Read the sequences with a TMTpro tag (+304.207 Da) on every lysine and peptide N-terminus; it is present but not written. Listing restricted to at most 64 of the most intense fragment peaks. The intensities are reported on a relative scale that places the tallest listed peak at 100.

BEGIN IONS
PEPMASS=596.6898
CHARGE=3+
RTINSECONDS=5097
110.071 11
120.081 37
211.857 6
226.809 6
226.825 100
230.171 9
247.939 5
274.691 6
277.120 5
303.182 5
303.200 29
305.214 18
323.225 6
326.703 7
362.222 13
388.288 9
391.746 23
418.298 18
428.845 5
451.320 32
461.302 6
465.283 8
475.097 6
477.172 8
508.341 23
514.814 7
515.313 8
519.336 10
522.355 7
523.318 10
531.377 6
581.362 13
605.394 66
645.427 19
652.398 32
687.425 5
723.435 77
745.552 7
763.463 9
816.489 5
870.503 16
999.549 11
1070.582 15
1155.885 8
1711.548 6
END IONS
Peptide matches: {"LYAAFEALPGK": "high, 99%"}
Mods: only the fixed ones | Elemental formula: C73[13C]14H136N14[15N]4O21 | Monoisotopic mass: 1787.0479 Da | Mass error: -0.2 ppm | Bond coverage: 10 of 10 | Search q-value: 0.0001 | Observed mass: 1787.048 Da | Residues the ladder does not order: none
Fragment matches: 723.435 = b4+, 605.394 = y3+, 120.081 = imm(F), 451.320 = y1+, 652.398 = b3+, 303.200 = y3++, 508.341 = y2+, 418.298 = b1+, 305.214 = intact tag, 870.503 = b5+, 1070.582 = b7+, 581.362 = b2+, 999.549 = b6+, 277.120 = FE internal

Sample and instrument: The digestion used trypsin. Mass spectrometer used: Orbitrap Fusion Lumos.